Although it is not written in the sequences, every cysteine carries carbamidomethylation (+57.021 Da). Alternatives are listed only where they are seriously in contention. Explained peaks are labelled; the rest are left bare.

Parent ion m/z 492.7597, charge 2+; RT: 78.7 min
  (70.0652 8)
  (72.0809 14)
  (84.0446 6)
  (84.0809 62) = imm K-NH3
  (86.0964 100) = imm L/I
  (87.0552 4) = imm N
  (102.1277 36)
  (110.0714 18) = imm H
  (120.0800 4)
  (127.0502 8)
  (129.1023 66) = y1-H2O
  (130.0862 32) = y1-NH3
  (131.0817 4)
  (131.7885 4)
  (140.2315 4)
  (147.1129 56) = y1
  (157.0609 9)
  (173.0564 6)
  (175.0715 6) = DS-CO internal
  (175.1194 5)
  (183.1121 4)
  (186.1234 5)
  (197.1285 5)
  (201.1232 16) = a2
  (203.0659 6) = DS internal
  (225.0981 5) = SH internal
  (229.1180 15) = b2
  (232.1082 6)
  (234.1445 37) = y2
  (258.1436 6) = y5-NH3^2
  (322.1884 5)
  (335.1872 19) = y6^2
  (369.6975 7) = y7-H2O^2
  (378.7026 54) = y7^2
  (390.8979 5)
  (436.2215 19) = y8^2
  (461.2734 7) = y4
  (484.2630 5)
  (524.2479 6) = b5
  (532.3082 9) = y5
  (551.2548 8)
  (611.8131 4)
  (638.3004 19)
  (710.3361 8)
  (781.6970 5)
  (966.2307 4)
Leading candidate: LDSHANLSK (0.99)
PTMs: none | Monoisotopic mass: 983.5036 Da | Precursor error: +1.3 ppm | Cleavages seen: 7 of 8 | Species: Helicobacter pylori | Measured neutral mass: 983.505 Da

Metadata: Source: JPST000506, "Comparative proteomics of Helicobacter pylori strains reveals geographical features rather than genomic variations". Sample details: organism: Helicobacter pylori. The protease here was trypsin.